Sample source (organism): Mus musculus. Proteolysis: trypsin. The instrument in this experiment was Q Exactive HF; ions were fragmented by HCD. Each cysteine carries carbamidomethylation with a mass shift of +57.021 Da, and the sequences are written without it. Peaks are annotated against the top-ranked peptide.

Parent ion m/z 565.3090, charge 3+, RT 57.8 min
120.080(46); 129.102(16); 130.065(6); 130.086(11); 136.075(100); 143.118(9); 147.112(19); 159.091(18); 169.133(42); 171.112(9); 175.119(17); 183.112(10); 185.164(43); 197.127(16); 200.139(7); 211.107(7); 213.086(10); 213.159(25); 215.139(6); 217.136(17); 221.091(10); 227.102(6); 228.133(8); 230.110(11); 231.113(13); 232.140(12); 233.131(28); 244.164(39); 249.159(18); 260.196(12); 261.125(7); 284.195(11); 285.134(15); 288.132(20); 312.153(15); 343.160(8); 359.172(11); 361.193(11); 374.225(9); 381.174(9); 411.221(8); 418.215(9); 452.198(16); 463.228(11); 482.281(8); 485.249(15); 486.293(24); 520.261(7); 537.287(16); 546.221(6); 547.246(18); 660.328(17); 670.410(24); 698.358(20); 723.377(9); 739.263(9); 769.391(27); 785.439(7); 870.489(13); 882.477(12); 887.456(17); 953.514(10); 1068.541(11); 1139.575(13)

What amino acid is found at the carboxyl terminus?
Arginine, written R.

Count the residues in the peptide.
It contains 16 residues.

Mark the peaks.
m/z 175.119: y1
m/z 482.281: y4
m/z 698.358: y6
m/z 769.391: y7
m/z 882.477: y8
m/z 953.514: y9
m/z 1068.541: y10
m/z 1139.575: y11
m/z 213.159: b2
m/z 233.131: y4-NH3++
m/z 185.164: a2

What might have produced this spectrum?
VLLTQADALASEGHLR - firm, 99%

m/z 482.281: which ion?
The ion y4 gives the peak at m/z 482.281; it corresponds to the last 4 residues (GHLR), charge 1+.

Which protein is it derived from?
LON peptidase N-terminal domain and RING finger protein 3 (Lonrf3, Q9D4H7), residues 74 to 89.